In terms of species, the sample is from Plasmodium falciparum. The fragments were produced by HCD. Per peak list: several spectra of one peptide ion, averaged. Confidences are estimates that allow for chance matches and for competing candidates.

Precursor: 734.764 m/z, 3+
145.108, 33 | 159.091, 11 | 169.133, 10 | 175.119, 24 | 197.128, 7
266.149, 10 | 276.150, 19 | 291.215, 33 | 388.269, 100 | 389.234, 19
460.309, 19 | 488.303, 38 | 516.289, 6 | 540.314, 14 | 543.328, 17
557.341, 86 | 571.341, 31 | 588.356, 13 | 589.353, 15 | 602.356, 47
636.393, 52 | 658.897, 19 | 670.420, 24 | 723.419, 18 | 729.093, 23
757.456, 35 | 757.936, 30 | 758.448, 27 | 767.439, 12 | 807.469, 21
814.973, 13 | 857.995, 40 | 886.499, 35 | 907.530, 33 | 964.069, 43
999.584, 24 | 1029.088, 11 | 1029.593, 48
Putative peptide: [+144.1021]-MLVTVNEK[+144.1021]LESLPVSVR [99%]
Modifications: an iTRAQ 4-plex tag on the N-terminus and an iTRAQ 4-plex tag on K8 | Order taken from the database: N6-E7, P13-V16
Peak assignments: 175.119 -> y1 +R, 557.341 -> y5, 670.420 -> y6 +L, 757.456 -> y7 +S, 886.499 -> y8 +E, 999.584 -> y9 +L, 636.393 -> y10(2+) +K[+144.1021], 757.936 -> y12(2+) +NE, 807.469 -> y13(2+) +V, 857.995 -> y14(2+) +T, 907.530 -> y15(2+) +V, 964.069 -> y16(2+) +L, 276.150 -> b1 +[+144.1021]-M, 389.234 -> b2 +L, 488.303 -> b3 +V, 589.353 -> b4 +T, 602.356 -> b8(2+), 658.897 -> b9(2+) +L, 723.419 -> b10(2+) +E, 540.314 -> y5-17, 571.341 -> b4-18, 460.309 -> a3, 729.093 -> parent-17(3+), 169.133 -> int. PV-28, 197.128 -> int. PV, 516.289 -> int. NEK[+144.1021], 145.108 -> intact tag, 758.448 -> y12(2+)+i